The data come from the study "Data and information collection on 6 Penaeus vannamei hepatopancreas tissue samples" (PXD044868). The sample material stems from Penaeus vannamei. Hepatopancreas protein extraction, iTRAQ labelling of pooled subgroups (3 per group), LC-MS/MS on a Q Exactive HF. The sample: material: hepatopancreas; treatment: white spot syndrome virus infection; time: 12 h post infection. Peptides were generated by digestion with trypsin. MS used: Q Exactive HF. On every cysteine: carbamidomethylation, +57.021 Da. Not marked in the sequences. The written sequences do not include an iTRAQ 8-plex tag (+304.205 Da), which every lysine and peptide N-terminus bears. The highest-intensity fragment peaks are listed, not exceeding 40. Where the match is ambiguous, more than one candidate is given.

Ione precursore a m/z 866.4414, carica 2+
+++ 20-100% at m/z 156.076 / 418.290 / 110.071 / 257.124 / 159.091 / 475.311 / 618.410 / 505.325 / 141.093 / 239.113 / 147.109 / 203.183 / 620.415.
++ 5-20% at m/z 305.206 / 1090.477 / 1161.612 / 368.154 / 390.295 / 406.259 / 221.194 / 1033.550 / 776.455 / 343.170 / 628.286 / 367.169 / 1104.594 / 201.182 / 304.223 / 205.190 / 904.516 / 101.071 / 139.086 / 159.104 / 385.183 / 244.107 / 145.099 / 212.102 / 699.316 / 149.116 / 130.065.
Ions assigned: y1 at 156.076; y2 at 257.124; y3 at 385.183; y5 at 628.286; y6 at 699.316; b1 at 418.290; b2 at 475.311; b5 at 776.455; b6 at 904.516; b7 at 1033.550; b8 at 1104.594; b9 at 1161.612; y2-H2O at 239.113; y3-H2O at 367.169; y3-NH3 at 368.154; a1 at 390.295; int GPG at 212.102; int GW at 244.107; Q immonium at 101.071; H immonium at 110.071; W immonium at 159.091
Call: LGPGFQEAGWQTH (very high, 99%)
Theoretical neutral mass: 1730.8683 Da
Cleavages seen: 10 of 12
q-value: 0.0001
Source protein: glutamate carboxypeptidase II (C7M84_003149, A0A423TNU3)
Residues: 335-347
Order not shown by the fragments: P3-F5